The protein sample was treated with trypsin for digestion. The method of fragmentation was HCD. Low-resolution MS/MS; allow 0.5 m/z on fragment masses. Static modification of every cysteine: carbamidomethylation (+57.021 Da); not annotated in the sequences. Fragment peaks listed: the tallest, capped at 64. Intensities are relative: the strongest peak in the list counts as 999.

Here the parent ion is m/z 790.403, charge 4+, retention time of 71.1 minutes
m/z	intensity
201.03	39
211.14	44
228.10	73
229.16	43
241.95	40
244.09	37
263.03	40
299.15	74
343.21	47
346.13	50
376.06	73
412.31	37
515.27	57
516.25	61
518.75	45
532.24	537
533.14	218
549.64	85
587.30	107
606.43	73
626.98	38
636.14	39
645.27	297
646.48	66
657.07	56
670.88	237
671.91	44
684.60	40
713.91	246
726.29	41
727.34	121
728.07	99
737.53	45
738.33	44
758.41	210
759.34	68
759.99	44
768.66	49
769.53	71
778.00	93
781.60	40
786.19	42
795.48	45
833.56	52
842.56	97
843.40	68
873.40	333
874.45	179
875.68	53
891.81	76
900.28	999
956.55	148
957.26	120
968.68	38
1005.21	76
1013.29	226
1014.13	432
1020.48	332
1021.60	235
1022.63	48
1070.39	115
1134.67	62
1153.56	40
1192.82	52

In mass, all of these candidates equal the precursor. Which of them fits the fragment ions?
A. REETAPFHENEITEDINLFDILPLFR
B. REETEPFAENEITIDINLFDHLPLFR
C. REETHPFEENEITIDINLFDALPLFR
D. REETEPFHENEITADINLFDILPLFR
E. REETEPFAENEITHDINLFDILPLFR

A, peptide REETAPFHENEITEDINLFDILPLFR. Matches (b and y ions) = 22 for A, 4 for B, 6 for C, 14 for D and 13 for E.

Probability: 0.99
Peaks accounted for: 515.27 -> y4-NH3+, 516.25 -> b4+, 532.24 -> y4+, 533.14 -> y4+ 13C, 549.64 -> b9++, 587.30 -> b5+, 645.27 -> y5+, 670.88 -> b11++, 713.91 -> b18+++, 727.34 -> b12++, 758.41 -> y6+, 759.34 -> y6+ 13C, 778.00 -> b13++, 842.56 -> b14++, 873.40 -> y7+, 874.45 -> y7+ 13C, 900.28 -> b15++, 956.55 -> b16++, 1013.29 -> b17++, 1020.48 -> y8+, 1021.60 -> y8+ 13C, 1070.39 -> b18++